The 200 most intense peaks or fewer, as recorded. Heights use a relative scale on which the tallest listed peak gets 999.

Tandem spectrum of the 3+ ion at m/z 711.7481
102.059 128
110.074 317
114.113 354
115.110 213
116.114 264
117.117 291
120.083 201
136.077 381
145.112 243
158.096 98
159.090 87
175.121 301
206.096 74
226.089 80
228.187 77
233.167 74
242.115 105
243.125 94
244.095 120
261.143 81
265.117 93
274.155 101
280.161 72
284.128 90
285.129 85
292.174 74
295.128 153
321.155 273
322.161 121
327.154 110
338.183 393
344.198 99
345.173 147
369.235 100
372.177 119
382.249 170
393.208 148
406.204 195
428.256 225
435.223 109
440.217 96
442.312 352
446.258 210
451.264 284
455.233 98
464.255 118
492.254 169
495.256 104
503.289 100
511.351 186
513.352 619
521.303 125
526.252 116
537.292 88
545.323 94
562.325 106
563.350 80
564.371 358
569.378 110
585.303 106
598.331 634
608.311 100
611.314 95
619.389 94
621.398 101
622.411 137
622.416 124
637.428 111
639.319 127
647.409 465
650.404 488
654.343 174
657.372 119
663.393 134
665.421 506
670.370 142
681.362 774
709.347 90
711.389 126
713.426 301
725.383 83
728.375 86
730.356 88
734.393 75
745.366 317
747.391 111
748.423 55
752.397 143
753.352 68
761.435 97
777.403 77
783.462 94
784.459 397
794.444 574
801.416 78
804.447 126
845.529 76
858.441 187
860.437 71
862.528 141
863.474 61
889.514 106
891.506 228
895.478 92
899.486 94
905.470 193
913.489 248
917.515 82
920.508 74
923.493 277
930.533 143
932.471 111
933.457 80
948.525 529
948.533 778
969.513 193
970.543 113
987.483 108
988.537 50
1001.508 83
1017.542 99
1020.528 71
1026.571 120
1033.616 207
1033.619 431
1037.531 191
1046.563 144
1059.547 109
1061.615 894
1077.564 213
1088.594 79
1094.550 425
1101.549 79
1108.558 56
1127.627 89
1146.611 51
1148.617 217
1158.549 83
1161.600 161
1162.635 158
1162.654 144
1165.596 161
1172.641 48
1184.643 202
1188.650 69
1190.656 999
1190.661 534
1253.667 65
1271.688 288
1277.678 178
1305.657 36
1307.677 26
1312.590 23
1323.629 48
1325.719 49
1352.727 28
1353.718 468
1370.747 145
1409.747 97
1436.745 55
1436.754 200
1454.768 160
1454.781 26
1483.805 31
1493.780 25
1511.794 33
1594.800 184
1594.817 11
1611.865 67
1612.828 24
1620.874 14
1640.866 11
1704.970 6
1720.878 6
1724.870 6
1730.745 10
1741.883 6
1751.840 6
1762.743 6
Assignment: (itraq4)-ILAAHLVSGTLEAGSPIAIR
Confidence in the match: 50%
Not ruled out: (itraq4)-IIAAHLVSGTLEAGSPIAIR (50%)
I/L variants: identical fragment masses.
Precursor neutral mass: 2132.222 Da
Identified fragments (best match): 110.07: imm. H; 114.11: reporter ion; 115.11: reporter ion; 116.11: reporter ion; 117.12: reporter ion; 175.12: y1; 382.25: b6(2+); 442.31: b3; 513.35: b4; 545.32: b10-H2O(2+); 569.38: y5; 622.41: a5; 650.40: b5; 713.43: y7; 784.46: y8; 895.48: y9-H2O; 913.49: y9; 1026.57: y10; 1127.63: y11; 1184.64: y12; 1253.67: y13-H2O; 1271.69: y13; 1352.73: y14-H2O; 1353.72: y14-NH3; 1370.75: y14; 1620.87: y16

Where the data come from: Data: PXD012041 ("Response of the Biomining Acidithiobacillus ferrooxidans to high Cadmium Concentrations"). Sample origin: Acidithiobacillus ferrooxidans ATCC 53993. Experimental condition: strain: ATCC 53993; material: cells; itraq mix: control (114), adapted to 100 mM CdSO4 (115), 60 min shock in 75 mM CdSO4 (116). Digestion was done with trypsin. Acquired on TripleTOF 5600.